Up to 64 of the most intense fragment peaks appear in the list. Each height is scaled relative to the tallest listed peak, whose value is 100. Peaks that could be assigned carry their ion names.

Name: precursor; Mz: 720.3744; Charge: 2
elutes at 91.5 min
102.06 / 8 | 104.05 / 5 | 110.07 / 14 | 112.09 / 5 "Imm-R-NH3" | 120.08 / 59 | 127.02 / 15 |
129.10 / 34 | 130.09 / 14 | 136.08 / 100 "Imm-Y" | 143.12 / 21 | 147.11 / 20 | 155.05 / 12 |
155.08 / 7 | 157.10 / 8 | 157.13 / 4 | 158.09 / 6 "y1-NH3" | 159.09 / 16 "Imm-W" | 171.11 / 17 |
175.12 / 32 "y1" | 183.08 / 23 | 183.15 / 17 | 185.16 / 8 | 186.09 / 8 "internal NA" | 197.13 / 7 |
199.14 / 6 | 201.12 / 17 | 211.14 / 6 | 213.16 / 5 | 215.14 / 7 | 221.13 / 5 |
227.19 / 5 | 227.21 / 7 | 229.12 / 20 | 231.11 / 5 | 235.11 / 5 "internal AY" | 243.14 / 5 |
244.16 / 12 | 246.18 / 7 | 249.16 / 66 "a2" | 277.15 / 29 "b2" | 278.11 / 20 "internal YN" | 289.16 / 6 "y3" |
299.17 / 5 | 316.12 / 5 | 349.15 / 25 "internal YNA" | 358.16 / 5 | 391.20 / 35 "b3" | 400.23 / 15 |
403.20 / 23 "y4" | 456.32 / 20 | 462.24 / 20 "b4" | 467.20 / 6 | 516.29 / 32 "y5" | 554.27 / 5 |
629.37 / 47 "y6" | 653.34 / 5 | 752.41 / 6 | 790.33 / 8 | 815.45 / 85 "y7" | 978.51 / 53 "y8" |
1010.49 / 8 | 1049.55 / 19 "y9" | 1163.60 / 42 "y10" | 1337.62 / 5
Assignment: LYNAYWILNGGR
ID confidence: very high, 99%
Monoisotopic mass: 1438.7357 Da; Precursor error: -1.0 ppm; Explained intensity: 58%; Backbone bonds with an ion: 9 of 11; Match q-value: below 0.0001; Source protein: Glutamine-dependent NAD(+) synthetase (nadE, A1B0C1); Position in protein: 95-106; Species: Paracoccus denitrificans; Residues whose order the peaks leave open: L1-Y2

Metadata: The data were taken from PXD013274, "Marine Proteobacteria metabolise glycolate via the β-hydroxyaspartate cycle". The sample was prepared from Paracoccus denitrificans PD1222. The proteins had been digested by trypsin. Source instrument: Q Exactive.